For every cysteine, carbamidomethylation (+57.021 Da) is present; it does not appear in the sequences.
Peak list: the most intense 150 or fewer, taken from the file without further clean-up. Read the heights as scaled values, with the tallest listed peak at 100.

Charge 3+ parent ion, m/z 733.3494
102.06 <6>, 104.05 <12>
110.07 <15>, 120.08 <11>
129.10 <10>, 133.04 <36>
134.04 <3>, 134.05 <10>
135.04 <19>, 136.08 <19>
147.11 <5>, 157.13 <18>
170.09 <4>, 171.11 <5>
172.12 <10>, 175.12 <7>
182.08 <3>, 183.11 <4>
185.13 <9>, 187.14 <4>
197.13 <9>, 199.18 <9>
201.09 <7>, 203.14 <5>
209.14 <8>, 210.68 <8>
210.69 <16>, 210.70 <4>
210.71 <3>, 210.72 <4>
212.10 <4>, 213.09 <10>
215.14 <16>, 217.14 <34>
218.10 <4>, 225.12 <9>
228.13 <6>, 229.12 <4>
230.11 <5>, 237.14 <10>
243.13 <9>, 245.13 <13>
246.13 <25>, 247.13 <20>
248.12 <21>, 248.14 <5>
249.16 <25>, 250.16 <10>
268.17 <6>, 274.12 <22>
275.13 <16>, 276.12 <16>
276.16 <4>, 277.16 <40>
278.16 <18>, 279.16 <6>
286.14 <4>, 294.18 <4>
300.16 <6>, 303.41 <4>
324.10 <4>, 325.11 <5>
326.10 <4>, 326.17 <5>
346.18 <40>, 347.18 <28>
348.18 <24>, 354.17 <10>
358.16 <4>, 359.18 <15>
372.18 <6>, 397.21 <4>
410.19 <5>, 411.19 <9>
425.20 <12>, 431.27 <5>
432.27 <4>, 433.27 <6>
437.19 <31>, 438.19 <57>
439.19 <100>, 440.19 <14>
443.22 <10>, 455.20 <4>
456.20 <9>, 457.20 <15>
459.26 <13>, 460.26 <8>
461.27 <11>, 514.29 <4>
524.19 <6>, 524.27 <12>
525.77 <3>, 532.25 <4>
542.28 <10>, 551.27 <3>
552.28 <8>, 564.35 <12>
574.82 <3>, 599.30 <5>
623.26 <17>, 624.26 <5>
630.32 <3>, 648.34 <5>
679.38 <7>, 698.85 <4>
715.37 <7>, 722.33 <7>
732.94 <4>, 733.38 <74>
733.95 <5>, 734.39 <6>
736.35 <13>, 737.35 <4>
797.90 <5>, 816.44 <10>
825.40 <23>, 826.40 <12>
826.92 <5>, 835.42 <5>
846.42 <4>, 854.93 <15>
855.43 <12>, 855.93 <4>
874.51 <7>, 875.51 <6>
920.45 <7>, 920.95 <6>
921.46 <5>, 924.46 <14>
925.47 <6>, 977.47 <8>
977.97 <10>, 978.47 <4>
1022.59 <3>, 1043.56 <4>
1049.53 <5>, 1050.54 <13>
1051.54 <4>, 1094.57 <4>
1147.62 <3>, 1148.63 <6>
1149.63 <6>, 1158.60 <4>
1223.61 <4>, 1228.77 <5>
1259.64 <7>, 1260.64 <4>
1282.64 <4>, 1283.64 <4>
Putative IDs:
* MLNMGGPTHTDQVHDYLLR (very likely, 90%)
Modified residues: none; Calculated mass: 2197.0408 Da; Precursor mass error: -6.6 ppm; Matched intensity: 16%; Bonds covered: 12 of 18; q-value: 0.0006; Peptide ends: one end was not made by the enzyme; Order taken from the database: M1-L2, P7-T8, Q12-V13, Y16-L18
Peaks accounted for:
y1	175.12
y4	564.35
y5	679.38
y6	816.44
y8	1043.56
y9	1158.60
y10	1259.64
y10++	630.32
y11++	698.85
y13++	797.90
y15++	854.93
y16++	920.45
y17++	977.47
b2	245.13
b3	359.18
y15-NH3++	846.42
a2	217.14
Imm-M	104.05
Imm-H	110.07
Imm-Y	136.08
y15++ iso1	855.43
y15++ iso2	855.93
y16++ iso1	920.95
y16++ iso2	921.46
y17++ iso1	977.97
y17++ iso2	978.47
y10 iso1	1260.64

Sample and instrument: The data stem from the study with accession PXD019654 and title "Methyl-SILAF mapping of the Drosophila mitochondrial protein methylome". The sample comes from Drosophila melanogaster. Proteolysis: trypsin. For these spectra the fragmentation method was HCD.